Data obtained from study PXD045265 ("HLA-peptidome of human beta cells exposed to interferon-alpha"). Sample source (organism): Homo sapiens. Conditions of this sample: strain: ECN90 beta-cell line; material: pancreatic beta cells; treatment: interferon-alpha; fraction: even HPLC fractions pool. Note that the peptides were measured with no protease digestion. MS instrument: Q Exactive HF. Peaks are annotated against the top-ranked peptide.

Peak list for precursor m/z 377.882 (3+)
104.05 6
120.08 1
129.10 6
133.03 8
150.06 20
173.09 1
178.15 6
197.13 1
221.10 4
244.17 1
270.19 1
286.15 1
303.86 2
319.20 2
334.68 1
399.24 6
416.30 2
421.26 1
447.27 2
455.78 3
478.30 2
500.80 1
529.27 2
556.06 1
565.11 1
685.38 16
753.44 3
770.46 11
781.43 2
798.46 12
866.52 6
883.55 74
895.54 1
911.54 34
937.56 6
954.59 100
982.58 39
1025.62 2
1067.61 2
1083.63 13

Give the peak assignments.
954.59 is a8, 883.55 is a7, 982.58 is b8, 911.54 is b7, 150.06 is y1, 685.38 is b5, 798.46 is b6, 770.46 is a6, 104.05 is M immonium, 221.10 is y2, 529.27 is b4, 781.43 is b6-NH3, 334.68 is b5-NH3^2+, 286.15 is b2

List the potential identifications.
REKDRLLAM, probability 0.99

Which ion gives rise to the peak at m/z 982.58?
m/z 982.58 is identified as b8, representing the first 8 residues (REKDRLLA), charge 1+.

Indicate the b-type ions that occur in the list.
b2, b4, b5, b6, b7 and b8.

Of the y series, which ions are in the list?
y1 and y2.

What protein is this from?
THAP domain-containing protein 11 (THAP11, Q96EK4), residues 297 to 305.